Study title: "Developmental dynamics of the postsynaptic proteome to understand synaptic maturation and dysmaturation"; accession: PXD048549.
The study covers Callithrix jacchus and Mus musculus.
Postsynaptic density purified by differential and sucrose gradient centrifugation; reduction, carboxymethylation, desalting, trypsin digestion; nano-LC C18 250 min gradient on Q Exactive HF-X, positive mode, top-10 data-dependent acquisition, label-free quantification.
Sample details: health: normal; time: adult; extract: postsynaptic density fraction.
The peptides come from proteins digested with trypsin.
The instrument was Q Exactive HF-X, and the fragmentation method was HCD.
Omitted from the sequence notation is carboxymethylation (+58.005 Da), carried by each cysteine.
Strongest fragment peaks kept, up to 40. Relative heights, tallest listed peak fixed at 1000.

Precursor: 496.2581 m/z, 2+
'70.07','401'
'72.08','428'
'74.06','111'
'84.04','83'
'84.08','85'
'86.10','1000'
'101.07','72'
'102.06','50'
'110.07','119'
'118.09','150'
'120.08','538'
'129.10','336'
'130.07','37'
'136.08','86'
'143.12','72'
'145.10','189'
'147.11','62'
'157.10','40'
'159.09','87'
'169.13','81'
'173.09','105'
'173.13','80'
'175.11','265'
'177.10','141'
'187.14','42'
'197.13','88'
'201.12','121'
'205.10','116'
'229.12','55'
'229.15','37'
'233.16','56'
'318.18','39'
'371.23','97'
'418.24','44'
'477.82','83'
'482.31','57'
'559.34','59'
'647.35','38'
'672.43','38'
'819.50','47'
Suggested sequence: GFLSDTPVGV
Chance of being right: 70%
Neutral mass: 990.502 Da
Peaks accounted for:
70.07 P immonium
72.08 V immonium
74.06 T immonium
86.10 L/I immonium
118.09 y1+
120.08 F immonium
157.10 y2-H2O+
169.13 PV-CO internal
173.13 LS-CO internal
175.11 y2+
177.10 a2+
197.13 PV internal
201.12 LS internal
205.10 b2+
318.18 b3+
371.23 y4+